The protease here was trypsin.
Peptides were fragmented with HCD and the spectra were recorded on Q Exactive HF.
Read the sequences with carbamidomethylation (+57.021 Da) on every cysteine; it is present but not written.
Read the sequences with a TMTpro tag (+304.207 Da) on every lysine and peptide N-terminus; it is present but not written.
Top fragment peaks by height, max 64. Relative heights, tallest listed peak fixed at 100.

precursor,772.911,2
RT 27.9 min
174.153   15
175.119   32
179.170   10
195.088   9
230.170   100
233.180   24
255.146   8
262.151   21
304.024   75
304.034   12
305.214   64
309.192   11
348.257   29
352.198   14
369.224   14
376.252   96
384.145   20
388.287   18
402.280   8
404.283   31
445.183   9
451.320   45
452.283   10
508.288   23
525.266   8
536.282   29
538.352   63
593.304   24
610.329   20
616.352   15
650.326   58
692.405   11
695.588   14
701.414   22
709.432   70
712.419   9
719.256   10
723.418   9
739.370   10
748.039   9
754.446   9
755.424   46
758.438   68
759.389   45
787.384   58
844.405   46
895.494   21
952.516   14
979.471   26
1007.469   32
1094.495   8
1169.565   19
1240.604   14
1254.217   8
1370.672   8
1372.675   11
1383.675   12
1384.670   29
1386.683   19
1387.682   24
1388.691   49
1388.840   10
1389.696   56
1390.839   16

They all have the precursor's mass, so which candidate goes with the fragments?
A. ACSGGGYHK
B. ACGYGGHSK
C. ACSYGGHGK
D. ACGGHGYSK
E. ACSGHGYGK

ACGGHGYSK, candidate D.

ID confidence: almost certain
What each peak is: {"b1+": 376.25, "y4+": 758.44, "tag ion": 305.21, "y2+": 538.35, "b4+": 650.33, "b5+": 787.38, "b6+": 844.41, "y1+": 451.32, "a5+": 759.39, "b7+": 1007.47, "b2+": 536.28, "a1+": 348.26, "a7+": 979.47, "b3+": 593.30, "a2+": 508.29, "y3+": 701.41, "y5+": 895.49, "y8+": 1169.57, "y6+": 952.52, "int. HGYS": 445.18, "b8+": 1094.50}